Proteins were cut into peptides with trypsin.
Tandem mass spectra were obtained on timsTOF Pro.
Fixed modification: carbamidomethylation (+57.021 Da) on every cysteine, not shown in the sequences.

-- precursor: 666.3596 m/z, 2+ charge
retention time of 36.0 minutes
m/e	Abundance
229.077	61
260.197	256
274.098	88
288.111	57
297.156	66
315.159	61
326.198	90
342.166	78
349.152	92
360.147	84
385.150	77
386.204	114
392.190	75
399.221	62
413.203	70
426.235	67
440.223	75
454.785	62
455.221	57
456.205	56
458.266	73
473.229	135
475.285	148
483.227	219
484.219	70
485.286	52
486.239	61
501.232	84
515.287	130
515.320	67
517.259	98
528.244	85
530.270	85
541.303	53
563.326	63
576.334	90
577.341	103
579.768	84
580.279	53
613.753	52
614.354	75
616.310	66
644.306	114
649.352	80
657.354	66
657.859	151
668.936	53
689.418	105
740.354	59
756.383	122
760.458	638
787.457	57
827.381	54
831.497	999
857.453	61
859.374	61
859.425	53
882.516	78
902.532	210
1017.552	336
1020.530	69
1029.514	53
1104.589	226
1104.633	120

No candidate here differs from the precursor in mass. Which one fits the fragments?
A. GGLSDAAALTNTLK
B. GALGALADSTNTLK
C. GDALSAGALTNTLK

The answer is A. The counts of b and y ions that match are 12 for A, 5 for B and 7 for C.

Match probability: 99%
Annotated peaks:
ion	m/z
y2	260.20
b4-H2O	297.16
y4-NH3	458.27
y4	475.29
b6-H2O	483.23
b6	501.23
y5	576.33
precursor-H2O^2	657.35
precursor-NH3^2	657.86
y6	689.42
b9	756.38
y7	760.46
y8	831.50
b10	857.45
y9	902.53
y10	1017.55
y11	1104.59